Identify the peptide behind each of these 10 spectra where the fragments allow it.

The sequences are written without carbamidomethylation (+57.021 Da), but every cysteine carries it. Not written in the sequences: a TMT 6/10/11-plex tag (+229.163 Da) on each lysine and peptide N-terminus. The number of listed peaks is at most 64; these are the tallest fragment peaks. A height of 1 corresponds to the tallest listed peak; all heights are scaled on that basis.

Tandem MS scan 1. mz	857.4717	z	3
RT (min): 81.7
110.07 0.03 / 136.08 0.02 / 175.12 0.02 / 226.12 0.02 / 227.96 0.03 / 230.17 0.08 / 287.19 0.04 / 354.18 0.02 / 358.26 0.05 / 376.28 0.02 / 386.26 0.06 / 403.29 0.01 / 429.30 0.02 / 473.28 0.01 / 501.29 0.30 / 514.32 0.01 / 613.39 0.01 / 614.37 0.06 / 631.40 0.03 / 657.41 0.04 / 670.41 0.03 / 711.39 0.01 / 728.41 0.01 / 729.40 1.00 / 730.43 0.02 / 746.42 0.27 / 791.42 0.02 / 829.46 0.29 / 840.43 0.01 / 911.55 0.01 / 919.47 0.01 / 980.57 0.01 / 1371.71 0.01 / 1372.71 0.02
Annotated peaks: 175.12 -> y1 +R | 473.28 -> y4 +GLQ | 791.42 -> y7 +NGF | 919.47 -> y8 +Q | 1371.71 -> y12 | 514.32 -> b3 +IGN | 613.39 -> b4 +V | 670.41 -> b5 +G | 911.55 -> b8 +LGA | 980.57 -> b9-H2O | 230.17 -> cleaved tag | 1372.71 -> y12 13C
Assignment: IGNVGLGASLSPQNLQNGFGLQR isolated at M+1
Chance of being right: 85%
Chemical formula: C109[13C]4H186N33[15N]O34
Monoisotopic mass: 2568.3975 Da
Precursor neutral mass: 2569.393 Da (M+1 peak)
Order not shown by the fragments: I1-N3, L6-A8, S9-S11, P12-L15, N17-F19, G20-Q22

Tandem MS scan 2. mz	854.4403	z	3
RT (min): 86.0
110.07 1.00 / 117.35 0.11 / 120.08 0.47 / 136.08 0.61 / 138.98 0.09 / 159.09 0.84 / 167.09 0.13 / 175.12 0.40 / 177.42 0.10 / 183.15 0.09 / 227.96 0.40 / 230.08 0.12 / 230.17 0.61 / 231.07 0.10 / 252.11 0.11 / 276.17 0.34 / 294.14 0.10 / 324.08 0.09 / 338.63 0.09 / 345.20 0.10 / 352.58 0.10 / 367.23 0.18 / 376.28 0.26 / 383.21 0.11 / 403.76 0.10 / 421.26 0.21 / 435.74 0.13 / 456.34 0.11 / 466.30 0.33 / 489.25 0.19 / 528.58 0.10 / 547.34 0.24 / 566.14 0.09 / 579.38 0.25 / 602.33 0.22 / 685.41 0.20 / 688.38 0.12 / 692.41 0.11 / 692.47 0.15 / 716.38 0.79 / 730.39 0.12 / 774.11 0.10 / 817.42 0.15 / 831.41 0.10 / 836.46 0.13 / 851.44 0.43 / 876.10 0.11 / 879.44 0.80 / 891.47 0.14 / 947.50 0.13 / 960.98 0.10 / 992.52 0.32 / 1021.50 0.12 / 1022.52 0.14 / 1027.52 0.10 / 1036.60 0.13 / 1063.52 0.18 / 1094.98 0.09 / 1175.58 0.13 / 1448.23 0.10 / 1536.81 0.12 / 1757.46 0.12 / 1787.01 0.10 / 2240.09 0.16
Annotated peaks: 175.12 -> y1 +R | 421.26 -> y3 +FV | 891.47 -> y8 | 1063.52 -> y10 +GD | 367.23 -> b1 +H | 466.30 -> b2 +V | 579.38 -> b3 +L | 692.47 -> b4 +I | 403.76 -> b5^2 +N | 1036.60 -> b7 +TE | 1536.81 -> b12-H2O | 110.07 -> imm(H) | 120.08 -> imm(F) | 159.09 -> imm(W) | 230.17 -> cleaved tag
Assignment: HVLINTEWGAFGDNGALDFVR isolated at M+1
Chance of being right: 99%
Chemical formula: C114[13C]4H175N30[15N]O33
Monoisotopic mass: 2559.3073 Da
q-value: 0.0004
Precursor neutral mass: 2560.299 Da (M+1 peak)
Order not shown by the fragments: T6-E7, W8-F11, G12-D13, N14-D18, F19-V20

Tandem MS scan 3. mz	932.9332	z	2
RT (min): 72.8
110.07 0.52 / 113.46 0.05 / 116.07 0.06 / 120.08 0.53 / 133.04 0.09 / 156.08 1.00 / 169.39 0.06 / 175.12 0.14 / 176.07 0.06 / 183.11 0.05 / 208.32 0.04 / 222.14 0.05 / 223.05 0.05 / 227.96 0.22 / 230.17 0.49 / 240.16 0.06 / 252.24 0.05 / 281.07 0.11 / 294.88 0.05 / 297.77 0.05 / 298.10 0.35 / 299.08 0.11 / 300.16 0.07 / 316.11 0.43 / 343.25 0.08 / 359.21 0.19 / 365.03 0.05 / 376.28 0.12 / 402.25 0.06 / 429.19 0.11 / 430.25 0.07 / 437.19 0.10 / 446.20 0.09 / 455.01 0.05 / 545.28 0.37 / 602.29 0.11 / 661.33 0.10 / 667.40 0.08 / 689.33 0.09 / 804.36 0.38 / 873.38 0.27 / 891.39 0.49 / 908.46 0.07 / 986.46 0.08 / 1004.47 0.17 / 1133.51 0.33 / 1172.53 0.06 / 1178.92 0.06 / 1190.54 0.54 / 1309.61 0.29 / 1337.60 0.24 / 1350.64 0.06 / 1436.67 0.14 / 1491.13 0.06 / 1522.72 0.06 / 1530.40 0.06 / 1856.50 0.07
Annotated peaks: 156.08 -> y1 +H | 316.11 -> y2 +C | 429.19 -> y3 +L | 359.21 -> b1 +E | 430.25 -> b2 +A | 545.28 -> b3 +D | 602.29 -> b4 +G | 689.33 -> b5 +S | 804.36 -> b6 +D | 891.39 -> b7 +S | 1004.47 -> b8 +L | 1133.51 -> b9 +E | 1190.54 -> b10 +G | 1337.60 -> b11 +F | 1436.67 -> b12 +V | 298.10 -> y2-H2O | 873.38 -> b7-H2O | 986.46 -> b8-H2O | 1172.53 -> b10-H2O | 402.25 -> a2 | 1309.61 -> a11 | 300.16 -> internal-LEG | 110.07 -> imm(H) | 120.08 -> imm(F) | 133.04 -> imm(C(cam)) | 230.17 -> cleaved tag
Assignment: EADGSDSLEGFVLCH
Chance of being right: 99%
Chemical formula: C76[13C]4H122N19[15N]O29S
Monoisotopic mass: 1863.8512 Da
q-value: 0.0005
Precursor neutral mass: 1863.852 Da
Order not shown by the fragments: none

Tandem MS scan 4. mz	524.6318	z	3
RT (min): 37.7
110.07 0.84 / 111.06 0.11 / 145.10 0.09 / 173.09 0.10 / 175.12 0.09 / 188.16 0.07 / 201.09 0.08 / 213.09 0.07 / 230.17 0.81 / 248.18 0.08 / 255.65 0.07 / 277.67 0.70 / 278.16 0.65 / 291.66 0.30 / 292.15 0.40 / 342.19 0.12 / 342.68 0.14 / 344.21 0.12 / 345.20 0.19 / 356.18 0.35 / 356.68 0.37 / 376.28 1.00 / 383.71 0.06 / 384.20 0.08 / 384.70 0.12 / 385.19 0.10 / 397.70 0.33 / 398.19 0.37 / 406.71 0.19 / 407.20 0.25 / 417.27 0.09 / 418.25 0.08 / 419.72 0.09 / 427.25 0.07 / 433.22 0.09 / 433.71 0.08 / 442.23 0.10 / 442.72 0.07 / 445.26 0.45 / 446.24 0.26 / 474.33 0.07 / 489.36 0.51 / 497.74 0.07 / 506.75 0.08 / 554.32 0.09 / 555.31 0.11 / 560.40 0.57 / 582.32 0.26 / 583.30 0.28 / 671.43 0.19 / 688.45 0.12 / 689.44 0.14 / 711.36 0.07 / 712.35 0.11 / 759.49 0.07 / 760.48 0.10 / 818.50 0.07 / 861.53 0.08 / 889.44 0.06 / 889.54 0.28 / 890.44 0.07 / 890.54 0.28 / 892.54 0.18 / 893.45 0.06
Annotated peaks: 376.28 -> y1 +K | 489.36 -> y2 +I | 560.40 -> y3 +A | 689.44 -> y4 +Q[+0.9840] | 760.48 -> y5 +A | 861.53 -> y6 +T | 344.21 -> b1 +N | 445.26 -> b2 +T | 582.32 -> b3 +H | 291.66 -> b3^2 | 711.36 -> b4 +E | 356.18 -> b4^2 | 406.71 -> b5^2 +T | 442.23 -> b6^2 +A | 506.75 -> b7^2 +Q[+0.9840] | 671.43 -> y4-H2O | 555.31 -> y8-H2O^2 | 427.25 -> b2-H2O | 397.70 -> b5-H2O^2 | 398.19 -> b5-NH3^2 | 433.22 -> b6-H2O^2 | 433.71 -> b6-NH3^2 | 497.74 -> b7-H2O^2 | 417.27 -> a2 | 554.32 -> a3 | 145.10 -> internal-TA-CO | 173.09 -> internal-TA | 201.09 -> internal-AQ[+0.9840] | 110.07 -> imm(H) | 230.17 -> cleaved tag
Assignment: NTHETAQ[+0.9840]AIK
Chance of being right: 85%
Chemical formula: C62[13C]8H116N16[15N]2O22
Monoisotopic mass: 1570.8721 Da
Precursor neutral mass: 1570.874 Da
Order not shown by the fragments: none

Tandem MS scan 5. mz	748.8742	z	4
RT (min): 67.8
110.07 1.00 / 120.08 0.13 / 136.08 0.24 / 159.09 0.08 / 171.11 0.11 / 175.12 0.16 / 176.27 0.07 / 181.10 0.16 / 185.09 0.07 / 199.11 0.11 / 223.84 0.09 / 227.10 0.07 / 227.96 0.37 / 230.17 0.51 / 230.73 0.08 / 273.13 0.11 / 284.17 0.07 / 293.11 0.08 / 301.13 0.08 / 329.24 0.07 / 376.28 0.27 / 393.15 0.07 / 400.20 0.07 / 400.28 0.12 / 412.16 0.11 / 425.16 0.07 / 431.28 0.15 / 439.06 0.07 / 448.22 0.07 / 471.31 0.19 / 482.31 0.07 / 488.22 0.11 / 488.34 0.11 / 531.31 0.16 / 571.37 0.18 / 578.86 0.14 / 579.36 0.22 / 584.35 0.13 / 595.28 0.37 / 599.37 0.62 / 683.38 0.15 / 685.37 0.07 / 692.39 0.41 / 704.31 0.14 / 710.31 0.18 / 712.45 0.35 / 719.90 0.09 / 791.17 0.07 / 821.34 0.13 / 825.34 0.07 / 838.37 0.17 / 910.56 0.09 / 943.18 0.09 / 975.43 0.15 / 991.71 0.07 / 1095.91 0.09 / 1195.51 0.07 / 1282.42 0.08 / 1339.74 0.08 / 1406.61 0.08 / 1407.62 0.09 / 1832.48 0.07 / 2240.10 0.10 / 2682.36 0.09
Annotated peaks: 175.12 -> y1 +R | 448.22 -> y4 +GSE | 595.28 -> y5 +F | 710.31 -> y6 +D | 838.37 -> y7 +Q | 975.43 -> y8 +H | 488.22 -> y8^2 | 1195.51 -> y10 +GY | 1406.61 -> y12 +PN | 329.24 -> b1 +V | 400.28 -> b2 +A | 471.31 -> b3 +A | 599.37 -> b4 +Q | 712.45 -> b5 +I | 910.56 -> b7 +PT | 719.90 -> b11^2 | 821.34 -> y7-NH3 | 571.37 -> a4 | 171.11 -> internal-PT-CO | 181.10 -> internal-PT-H2O | 199.11 -> internal-PT | 273.13 -> internal-HY-CO | 293.11 -> internal-YE | 301.13 -> internal-HY | 400.20 -> internal-VHY | 110.07 -> imm(H) | 120.08 -> imm(F) | 136.08 -> imm(Y) | 230.17 -> cleaved tag | 1407.62 -> y12 13C
Assignment: VAAQIPTVHYEFPNGYHQDFGSER isolated at M+1
Chance of being right: 85%
Alternative assignments: VAAQIPTVHYEFPN[+0.9840]GYHQDFGSER (10%)
Chemical formula: C133[13C]4H196N35[15N]O40
Monoisotopic mass: 2990.4514 Da
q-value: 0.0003
Precursor neutral mass: 2991.468 Da (M+1 peak)
Order not shown by the fragments: P6-T7, V8-E11, P13-N14, G15-Y16, G21-E23

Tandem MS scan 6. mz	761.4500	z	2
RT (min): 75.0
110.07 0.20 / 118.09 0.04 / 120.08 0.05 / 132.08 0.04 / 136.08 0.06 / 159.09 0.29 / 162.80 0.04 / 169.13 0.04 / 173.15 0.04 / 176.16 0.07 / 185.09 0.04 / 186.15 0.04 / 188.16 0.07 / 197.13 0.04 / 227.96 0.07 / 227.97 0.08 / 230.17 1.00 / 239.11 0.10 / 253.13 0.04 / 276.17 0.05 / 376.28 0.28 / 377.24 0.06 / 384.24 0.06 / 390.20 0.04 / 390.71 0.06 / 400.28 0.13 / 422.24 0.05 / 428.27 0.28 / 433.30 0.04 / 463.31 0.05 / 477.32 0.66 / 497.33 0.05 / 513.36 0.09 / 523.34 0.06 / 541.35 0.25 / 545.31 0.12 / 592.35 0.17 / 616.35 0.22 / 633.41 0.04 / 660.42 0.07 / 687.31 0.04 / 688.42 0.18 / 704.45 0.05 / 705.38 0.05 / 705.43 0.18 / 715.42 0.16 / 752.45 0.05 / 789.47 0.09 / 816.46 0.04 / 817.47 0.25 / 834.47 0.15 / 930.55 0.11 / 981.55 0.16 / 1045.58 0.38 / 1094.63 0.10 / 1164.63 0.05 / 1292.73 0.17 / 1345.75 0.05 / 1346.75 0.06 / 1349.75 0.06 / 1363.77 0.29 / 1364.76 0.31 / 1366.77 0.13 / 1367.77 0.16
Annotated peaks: 376.28 -> y1 +K | 477.32 -> y2 +T | 592.35 -> y3 +D | 705.43 -> y4 +L | 834.47 -> y5 +E | 981.55 -> y6 +F | 1094.63 -> y7 +L | 428.27 -> b2 +PT | 541.35 -> b3 +L | 688.42 -> b4 +F | 817.47 -> b5 +E | 930.55 -> b6 +L | 1045.58 -> b7 +D | 816.46 -> y5-H2O | 523.34 -> b3-H2O | 400.28 -> a2 | 513.36 -> a3 | 660.42 -> a4 | 789.47 -> a5 | 752.45 -> p-H2O^2 | 390.20 -> internal-LFE | 120.08 -> imm(F) | 230.17 -> cleaved tag
Assignment: PTLFELDTK
Chance of being right: 99%
Chemical formula: C65[13C]8H118N12[15N]2O20
Monoisotopic mass: 1520.8856 Da
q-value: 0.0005
Precursor neutral mass: 1520.885 Da
Order not shown by the fragments: P1-T2

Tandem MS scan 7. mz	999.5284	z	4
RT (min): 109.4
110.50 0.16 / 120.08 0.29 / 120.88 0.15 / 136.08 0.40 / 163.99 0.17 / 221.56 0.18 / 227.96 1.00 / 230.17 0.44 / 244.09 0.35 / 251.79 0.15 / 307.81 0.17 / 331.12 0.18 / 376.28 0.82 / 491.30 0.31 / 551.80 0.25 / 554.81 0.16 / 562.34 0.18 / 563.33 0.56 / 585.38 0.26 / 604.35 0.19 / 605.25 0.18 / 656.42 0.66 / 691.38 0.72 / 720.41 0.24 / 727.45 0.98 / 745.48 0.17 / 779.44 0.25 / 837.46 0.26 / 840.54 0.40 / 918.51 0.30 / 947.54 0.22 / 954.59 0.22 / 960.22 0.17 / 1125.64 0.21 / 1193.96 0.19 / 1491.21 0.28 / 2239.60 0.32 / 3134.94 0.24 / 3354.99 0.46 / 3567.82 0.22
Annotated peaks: 376.28 -> y1 +K | 491.30 -> y2 +D | 562.34 -> y3 +A | 691.38 -> y4 +E | 918.51 -> y6 +NI | 585.38 -> b3 +EIL | 656.42 -> b4 +A | 727.45 -> b5 +A | 840.54 -> b6 +L | 954.59 -> b7 +N | 1125.64 -> b9 +NG | 244.09 -> internal-QD | 331.12 -> internal-SNE | 136.08 -> imm(Y) | 230.17 -> cleaved tag
Assignment: EILAALNNGVQDATLSNELSETYASLQNIEADK isolated at M+2
Chance of being right: 85%
Chemical formula: C166[13C]8H284N42[15N]2O62
Monoisotopic mass: 3992.0632 Da
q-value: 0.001
Precursor neutral mass: 3994.084 Da (M+2 peak)
Order not shown by the fragments: E1-L3, N8-G9, V10-Q27, N28-I29

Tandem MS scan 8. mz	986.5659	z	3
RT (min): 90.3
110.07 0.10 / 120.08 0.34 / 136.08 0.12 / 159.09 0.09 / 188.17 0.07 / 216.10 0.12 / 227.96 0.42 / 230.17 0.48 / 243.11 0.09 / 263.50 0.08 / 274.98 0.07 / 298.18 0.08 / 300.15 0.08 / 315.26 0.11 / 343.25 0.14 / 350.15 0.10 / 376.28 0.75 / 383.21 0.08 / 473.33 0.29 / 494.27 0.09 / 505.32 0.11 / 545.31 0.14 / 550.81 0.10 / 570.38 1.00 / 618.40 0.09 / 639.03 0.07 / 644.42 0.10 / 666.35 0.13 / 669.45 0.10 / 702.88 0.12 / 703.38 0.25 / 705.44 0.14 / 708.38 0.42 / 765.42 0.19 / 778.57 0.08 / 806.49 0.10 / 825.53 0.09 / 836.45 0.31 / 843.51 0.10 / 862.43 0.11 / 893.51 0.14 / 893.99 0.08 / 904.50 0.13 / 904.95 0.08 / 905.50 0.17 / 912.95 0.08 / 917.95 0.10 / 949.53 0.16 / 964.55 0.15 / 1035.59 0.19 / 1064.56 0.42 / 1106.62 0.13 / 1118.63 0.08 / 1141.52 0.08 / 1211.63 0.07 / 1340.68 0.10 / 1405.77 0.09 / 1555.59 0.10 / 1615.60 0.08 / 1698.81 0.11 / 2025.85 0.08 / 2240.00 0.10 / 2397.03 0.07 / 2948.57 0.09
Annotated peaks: 376.28 -> y1 +K | 473.33 -> y2 +P | 570.38 -> y3 +P | 669.45 -> y4 +V | 825.53 -> y6 +GV | 545.31 -> b3 +DSI | 708.38 -> b4 +Y | 904.50 -> b6 +PV | 1118.63 -> b8 +TI | 298.18 -> internal-PVT | 136.08 -> imm(Y) | 230.17 -> cleaved tag | 905.50 -> b6 13C
Assignment: DSIYPVTITNAVTGAATNLGVVPPK isolated at M+1
Chance of being right: 90%
Chemical formula: C128[13C]8H224N30[15N]2O40
Monoisotopic mass: 2955.6687 Da
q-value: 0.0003
Precursor neutral mass: 2956.676 Da (M+1 peak)
Order not shown by the fragments: D1-I3, P5-V6, T7-I8, T9-L19, G20-V21

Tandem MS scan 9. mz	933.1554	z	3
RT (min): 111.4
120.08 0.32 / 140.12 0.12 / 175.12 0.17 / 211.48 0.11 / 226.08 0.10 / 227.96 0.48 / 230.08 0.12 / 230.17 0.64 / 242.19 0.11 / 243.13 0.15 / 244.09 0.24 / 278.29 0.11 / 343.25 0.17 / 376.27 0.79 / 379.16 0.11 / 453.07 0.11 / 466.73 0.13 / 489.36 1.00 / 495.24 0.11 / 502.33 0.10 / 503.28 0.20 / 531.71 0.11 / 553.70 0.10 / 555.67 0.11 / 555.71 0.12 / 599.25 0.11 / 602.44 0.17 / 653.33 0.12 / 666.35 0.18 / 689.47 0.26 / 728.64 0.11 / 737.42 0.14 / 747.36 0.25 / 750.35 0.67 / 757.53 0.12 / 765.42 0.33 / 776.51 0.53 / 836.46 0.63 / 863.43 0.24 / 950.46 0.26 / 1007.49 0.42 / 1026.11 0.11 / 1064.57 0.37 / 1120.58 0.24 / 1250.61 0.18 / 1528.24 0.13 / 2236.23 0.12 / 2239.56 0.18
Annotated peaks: 376.27 -> y1 +K | 489.36 -> y2 +L | 602.44 -> y3 +I | 689.47 -> y4 +S | 776.51 -> y5 +S | 750.35 -> b4 | 863.43 -> b5 +L | 950.46 -> b6 +S | 1007.49 -> b7 +G | 1120.58 -> b8 +L | 765.42 -> y12-H2O^2 | 226.08 -> internal-EN-H2O | 230.08 -> internal-ND | 243.13 -> internal-LE | 244.09 -> internal-EN | 120.08 -> imm(F) | 230.17 -> cleaved tag
Assignment: EEFDLSGLENEVNDSLSSILK isolated at M+1
Chance of being right: 65%
Alternative assignments: EEFDLSGLEN[+0.9840]EVNDSLSSILK (25%); EEFDLSGLENEVN[+0.9840]DSLSSILK (5%)
Precursor neutral mass: 2796.444 Da (M+1 peak)

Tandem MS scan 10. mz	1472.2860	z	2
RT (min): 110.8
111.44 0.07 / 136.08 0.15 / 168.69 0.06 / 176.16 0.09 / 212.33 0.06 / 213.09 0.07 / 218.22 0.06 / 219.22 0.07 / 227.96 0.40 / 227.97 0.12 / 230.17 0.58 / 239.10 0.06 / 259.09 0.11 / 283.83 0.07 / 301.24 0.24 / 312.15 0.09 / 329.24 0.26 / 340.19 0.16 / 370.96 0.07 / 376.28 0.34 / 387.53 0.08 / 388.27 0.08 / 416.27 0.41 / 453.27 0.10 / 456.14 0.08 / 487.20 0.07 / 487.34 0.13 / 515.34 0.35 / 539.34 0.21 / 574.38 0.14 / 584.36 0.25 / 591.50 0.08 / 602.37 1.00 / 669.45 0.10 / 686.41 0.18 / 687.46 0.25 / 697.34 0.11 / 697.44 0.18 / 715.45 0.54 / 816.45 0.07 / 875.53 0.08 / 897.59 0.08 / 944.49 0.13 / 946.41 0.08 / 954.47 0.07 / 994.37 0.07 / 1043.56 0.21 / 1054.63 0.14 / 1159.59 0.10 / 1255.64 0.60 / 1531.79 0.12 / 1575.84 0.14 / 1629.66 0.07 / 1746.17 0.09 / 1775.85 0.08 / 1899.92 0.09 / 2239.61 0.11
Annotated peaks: 376.28 -> y1 +K | 539.34 -> y2 +Y | 686.41 -> y3 +F | 944.49 -> y5 +EE | 1043.56 -> y6 +V | 1255.64 -> y8 +PD | 1531.79 -> y10 +YI | 1775.85 -> y12 +ED | 329.24 -> b1 +V | 416.27 -> b2 +S | 515.34 -> b3 +V | 602.37 -> b4 +S | 715.45 -> b5 +L | 1054.63 -> b8 +PIE | 584.36 -> b4-H2O | 697.44 -> b5-H2O | 301.24 -> a1 | 388.27 -> a2 | 487.34 -> a3 | 574.38 -> a4 | 687.46 -> a5 | 213.09 -> internal-PD | 259.09 -> internal-EE | 312.15 -> internal-PDV | 340.19 -> internal-PIE | 453.27 -> internal-LPIE | 487.20 -> internal-ELED | 697.34 -> internal-PIELED | 136.08 -> imm(Y) | 230.17 -> cleaved tag
Assignment: VSVSLPIELEDYIPDVEEFYK isolated at M+1
Chance of being right: 99%
Chemical formula: C132[13C]8H214N24[15N]2O42
Monoisotopic mass: 2941.5618 Da
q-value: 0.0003
Precursor neutral mass: 2942.557 Da (M+1 peak)
Order not shown by the fragments: P6-E8, E10-D11, Y12-I13, P14-D15

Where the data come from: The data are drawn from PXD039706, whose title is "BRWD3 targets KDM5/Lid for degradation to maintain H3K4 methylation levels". Organism(s): Drosophila melanogaster. The sample: material: embryos; time: 18-24 h after egg laying; extract: anti-HA immunoprecipitation; mixed conditions: BRWD3-HA IP and Oregon-R control IP, 3 replicates each. Peptides were produced with trypsin as the protease. Fragmentation: HCD; instrument: Orbitrap Fusion.